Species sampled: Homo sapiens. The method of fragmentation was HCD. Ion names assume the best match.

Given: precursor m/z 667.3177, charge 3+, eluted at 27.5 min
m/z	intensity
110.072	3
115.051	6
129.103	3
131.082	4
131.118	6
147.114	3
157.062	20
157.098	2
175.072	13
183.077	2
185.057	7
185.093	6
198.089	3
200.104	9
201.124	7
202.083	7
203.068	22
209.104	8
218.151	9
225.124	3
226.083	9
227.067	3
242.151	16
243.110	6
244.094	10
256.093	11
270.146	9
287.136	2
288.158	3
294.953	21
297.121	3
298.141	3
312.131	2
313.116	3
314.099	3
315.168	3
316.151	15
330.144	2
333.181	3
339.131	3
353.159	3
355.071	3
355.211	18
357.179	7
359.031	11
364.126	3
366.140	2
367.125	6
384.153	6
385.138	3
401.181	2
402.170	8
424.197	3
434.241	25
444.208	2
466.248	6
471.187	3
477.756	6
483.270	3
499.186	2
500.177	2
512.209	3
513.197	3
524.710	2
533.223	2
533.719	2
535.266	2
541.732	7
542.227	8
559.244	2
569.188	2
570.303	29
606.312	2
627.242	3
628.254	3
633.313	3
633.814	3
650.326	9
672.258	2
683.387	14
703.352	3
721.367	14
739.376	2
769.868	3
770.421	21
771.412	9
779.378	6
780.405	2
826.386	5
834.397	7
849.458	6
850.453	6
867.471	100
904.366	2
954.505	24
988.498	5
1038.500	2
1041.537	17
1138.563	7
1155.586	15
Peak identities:
y1 147.114
y2 218.151
y3 355.211
y4 483.270
y5 570.303
y6 683.387
y7 770.421
y8 867.471
y8++ 434.241
y9 954.505
y9++ 477.756
y10 1041.537
y11 1155.586
b2 203.068
b3 316.151
b4 444.208
b5 559.244
y1-H2O 129.103
y2-NH3 201.124
y4-NH3 466.248
y8-H2O 849.458
y8-NH3 850.453
y11-NH3 1138.563
y12-H2O++ 633.313
y12-NH3++ 633.814
y15-H2O++ 769.868
y16-NH3++ 834.397
b2-H2O 185.057
b3-H2O 298.141
a2 175.072
a3 288.158
internal-SP-CO 157.098
internal-SP 185.093
internal-AQ 200.104
internal-NS 202.083
internal-HA 209.104
internal-LQ 242.151
internal-QN 243.110
internal-QD 244.094
internal-SAQ 287.136
internal-QNS-H2O 312.131
internal-QNS 330.144
internal-SQH 353.159
internal-DLQ 357.179
internal-SAQN 401.181
internal-SQHA 424.197
internal-PSLSQH 650.326
H immonium 110.072
Proposed sequence: SDLQDSAQNSSPSLSQHAK
Match probability: 99%
Modifications: none; Order not fixed by the main ion series: S1-D2, S6-Q8